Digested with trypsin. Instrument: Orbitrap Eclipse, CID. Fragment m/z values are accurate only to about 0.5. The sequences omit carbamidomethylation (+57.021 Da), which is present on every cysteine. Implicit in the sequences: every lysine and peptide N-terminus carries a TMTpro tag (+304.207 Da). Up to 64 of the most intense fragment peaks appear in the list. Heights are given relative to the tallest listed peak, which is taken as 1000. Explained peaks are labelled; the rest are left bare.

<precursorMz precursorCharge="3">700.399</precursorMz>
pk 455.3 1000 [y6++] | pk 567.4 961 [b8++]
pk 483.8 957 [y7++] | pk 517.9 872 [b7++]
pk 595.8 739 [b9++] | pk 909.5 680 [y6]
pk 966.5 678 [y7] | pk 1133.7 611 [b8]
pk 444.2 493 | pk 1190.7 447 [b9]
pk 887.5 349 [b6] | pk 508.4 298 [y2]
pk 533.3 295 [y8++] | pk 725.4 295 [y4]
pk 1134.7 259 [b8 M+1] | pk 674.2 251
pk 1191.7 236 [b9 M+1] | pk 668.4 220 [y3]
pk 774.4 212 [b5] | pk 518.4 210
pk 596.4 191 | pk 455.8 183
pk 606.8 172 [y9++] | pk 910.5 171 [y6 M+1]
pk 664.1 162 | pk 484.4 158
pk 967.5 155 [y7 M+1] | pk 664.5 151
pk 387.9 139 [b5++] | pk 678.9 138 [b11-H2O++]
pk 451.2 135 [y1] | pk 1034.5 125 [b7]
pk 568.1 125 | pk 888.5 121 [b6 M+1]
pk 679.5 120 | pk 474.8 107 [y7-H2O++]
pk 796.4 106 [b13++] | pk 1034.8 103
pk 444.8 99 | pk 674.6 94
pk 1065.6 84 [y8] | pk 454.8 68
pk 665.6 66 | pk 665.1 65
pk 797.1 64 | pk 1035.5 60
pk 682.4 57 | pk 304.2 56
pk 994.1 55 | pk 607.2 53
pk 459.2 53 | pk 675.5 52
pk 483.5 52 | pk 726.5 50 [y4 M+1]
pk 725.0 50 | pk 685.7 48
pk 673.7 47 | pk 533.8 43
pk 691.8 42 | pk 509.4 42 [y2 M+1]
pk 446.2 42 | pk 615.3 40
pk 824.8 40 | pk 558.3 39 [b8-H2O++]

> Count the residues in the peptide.
15 residues in total.

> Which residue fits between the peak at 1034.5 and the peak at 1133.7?
Observed difference: 99.2. Matching residue: valine (V). Residue mass: 99.1.

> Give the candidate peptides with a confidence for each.
AGEIVIFVGPSGCGK
How sure: near certain

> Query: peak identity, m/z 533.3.
Ion: y8++. m/z: 533.3. Corresponds to the last 8 residues (VGPSGCGK), charge 2+.